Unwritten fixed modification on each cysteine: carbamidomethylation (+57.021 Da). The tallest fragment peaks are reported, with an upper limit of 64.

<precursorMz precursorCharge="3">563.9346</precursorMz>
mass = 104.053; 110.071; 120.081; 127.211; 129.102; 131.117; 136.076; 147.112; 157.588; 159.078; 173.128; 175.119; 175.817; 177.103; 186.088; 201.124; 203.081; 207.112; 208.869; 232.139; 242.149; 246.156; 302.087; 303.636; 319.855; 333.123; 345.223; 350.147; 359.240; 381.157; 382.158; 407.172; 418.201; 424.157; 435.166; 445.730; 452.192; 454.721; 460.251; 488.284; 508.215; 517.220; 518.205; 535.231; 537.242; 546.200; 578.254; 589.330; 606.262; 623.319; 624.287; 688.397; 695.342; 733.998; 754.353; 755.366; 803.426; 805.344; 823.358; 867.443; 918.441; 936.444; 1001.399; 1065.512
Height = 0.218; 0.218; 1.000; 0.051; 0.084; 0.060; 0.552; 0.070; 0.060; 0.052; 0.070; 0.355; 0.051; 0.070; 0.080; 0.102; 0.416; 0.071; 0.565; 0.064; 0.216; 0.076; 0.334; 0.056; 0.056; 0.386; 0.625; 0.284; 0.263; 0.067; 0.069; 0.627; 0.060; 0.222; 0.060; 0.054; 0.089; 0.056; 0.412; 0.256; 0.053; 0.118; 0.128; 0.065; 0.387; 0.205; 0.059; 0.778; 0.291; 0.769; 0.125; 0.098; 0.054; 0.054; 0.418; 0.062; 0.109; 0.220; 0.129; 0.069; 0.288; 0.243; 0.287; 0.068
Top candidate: DPTGHDISLMYDLGR (99%)
Mods: none
Molecular formula: C72H112N20O25S
Monoisotopic mass: 1688.7828 Da
Bond coverage: 8 of 14
Precursor neutral mass: 1688.782 Da
Residues whose order the peaks leave open: D1-H5, D6-S8
Interpreted peaks:
- y5, 623.319
- y3, 345.223
- immonium Y, 136.076
- y6, 754.353
- y4, 460.251
- y1, 175.119
- b9-H2O, 918.441
- b9, 936.444
- b8-H2O, 805.344
- immonium H, 110.071
- immonium M, 104.053
- b8, 823.358
- y7, 867.443
- y2, 232.139
- b5, 508.215

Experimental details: The specimen is from Arabidopsis thaliana. Experimental condition: strain: Columbia-0; genotype: wild type. Proteolysis was carried out with trypsin. The instrument was Q Exactive HF, and the fragmentation method was HCD.